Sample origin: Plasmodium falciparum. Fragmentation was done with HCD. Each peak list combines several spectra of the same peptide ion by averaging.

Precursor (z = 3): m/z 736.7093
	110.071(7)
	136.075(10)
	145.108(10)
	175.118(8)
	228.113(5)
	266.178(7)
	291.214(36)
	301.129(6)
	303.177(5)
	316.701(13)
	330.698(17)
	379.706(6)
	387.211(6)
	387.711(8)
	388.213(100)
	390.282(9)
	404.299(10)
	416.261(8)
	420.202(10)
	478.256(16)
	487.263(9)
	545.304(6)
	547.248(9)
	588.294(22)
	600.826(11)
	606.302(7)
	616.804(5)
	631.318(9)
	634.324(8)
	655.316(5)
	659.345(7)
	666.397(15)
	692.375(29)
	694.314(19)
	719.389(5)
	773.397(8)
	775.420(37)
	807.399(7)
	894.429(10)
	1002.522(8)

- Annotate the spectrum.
  175.118: y1 +R, 547.248: y4 +NEE, 694.314: y5 +F, 807.399: y6 +L, 894.429: y7 +S, 266.178: b2^2+ +[iTRAQ4plex]-K[iTRAQ4plex]N, 330.698: b3^2+ +E, 775.420: b4 +D, 388.213: b4^2+, 487.263: b6^2+ +PT, 600.826: b8^2+ +IN, 478.256: b6-H2O^2+, 145.108: tag ion

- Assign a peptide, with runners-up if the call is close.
  - [iTRAQ4plex]-K[iTRAQ4plex]NEDPTINNSLFNEER, 0.99

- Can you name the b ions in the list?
  b2, b3, b4, b6 and b8.

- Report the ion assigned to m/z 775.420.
  The peak at m/z 775.420 comes from b4, that is, the first 4 residues (KNED), charge 1+.